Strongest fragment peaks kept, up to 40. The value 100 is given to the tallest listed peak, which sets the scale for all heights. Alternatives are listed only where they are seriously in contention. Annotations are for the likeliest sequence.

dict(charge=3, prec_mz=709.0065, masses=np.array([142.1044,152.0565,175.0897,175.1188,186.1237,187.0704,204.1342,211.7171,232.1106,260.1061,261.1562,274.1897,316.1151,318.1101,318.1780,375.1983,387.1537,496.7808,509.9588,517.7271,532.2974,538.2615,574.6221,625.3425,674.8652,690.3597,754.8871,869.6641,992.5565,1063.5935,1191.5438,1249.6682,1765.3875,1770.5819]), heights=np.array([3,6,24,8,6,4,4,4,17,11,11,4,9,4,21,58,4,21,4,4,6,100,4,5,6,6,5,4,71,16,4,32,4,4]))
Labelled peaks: 175.1188 = y1 +R; 992.5565 = y8; 496.7808 = y8++; 1063.5935 = y9 +A; 532.2974 = y9++; 1249.6682 = y11 +GE; 625.3425 = y11++; 674.8652 = y12++ +V; 754.8871 = y13++ +C(cam); 318.1101 = b3 +MAD; 175.0897 = a2; 316.1151 = int. ADE; 387.1537 = int. ADEA
Ranked matches:
  MADEAVC(cam)VGEAPTAK(cam)SYLR	35%
  something unlisted	65%
Neutral mass: 2123.998 Da

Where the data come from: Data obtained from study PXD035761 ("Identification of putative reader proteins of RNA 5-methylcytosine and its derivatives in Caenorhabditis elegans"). This one is from Caenorhabditis elegans. Conditions of this sample: material: whole worm lysate, RNA bait pulldown; time: gravid adult; medium: NGM plates with E. coli HB101. enzyme=trypsin. Data acquired on Q Exactive. Processing: isotope clusters collapsed and converted to charge 1; other peaks left as measured.